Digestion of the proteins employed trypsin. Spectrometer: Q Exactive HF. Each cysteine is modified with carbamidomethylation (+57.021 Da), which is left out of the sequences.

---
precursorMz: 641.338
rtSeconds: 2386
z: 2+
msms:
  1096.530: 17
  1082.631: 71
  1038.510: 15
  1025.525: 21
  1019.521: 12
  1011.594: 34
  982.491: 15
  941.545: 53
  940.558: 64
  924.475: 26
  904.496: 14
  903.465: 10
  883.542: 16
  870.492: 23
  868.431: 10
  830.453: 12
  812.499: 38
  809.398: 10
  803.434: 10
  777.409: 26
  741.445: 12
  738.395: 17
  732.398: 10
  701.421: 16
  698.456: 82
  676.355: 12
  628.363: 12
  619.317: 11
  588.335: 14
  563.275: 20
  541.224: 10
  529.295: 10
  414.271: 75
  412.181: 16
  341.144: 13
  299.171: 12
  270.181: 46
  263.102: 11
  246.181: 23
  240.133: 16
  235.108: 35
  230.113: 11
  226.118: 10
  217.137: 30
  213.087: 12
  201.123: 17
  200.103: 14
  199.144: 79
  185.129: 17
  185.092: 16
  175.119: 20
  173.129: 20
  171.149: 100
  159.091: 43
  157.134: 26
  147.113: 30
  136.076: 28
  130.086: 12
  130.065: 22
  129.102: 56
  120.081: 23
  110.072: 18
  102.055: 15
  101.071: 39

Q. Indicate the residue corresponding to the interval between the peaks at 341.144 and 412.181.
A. Gap 71.037: alanine (A), residue mass 71.037.

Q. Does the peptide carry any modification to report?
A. Negative.

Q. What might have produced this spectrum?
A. DPQADLLDPAVK
Chance of being right: 99%

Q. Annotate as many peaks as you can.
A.
101.071,imm(Q)
129.102,y1-H2O+
130.086,y1-NH3+
147.113,y1+
185.092,a2+
213.087,b2+
246.181,y2+
341.144,b3+
412.181,b4+
414.271,y4+
529.295,y5+
870.492,y8+
Probably co-isolated: VVAAGANPVLITR/2 at m/z 640.89, with y1+ 175.119, b2+ 199.144, b3+ 270.181, y6+ 698.456, y7+ 812.499, y9+ 940.558, y10+ 1011.594, y11+ 1082.631